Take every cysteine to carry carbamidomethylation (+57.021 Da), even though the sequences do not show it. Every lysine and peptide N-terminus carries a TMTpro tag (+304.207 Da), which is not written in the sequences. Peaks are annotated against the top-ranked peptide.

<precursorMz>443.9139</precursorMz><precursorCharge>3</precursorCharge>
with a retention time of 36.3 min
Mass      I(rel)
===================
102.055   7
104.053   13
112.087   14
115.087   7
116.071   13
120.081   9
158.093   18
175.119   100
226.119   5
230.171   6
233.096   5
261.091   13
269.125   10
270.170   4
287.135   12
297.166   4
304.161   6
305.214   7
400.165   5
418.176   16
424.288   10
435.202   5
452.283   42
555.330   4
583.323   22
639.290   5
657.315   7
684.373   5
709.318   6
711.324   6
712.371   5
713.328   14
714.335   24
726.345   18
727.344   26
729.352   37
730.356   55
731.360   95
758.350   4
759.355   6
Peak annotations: 104.05 is immonium M; 112.09 is immonium R-17; 158.09 is y1-17; 175.12 is y1; 305.21 is whole tag
Best candidate: HSLPDGLMR
Posterior probability: 60%
Could also be: HERGELER (5%); none of these (35%)
Measured neutral mass: 1328.720 Da

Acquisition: The specimen is from Arabidopsis thaliana. Sample details: material: seedlings; medium: MS solid medium. Cleavage enzyme: trypsin. Instrument: Q Exactive HF (fragmentation by HCD).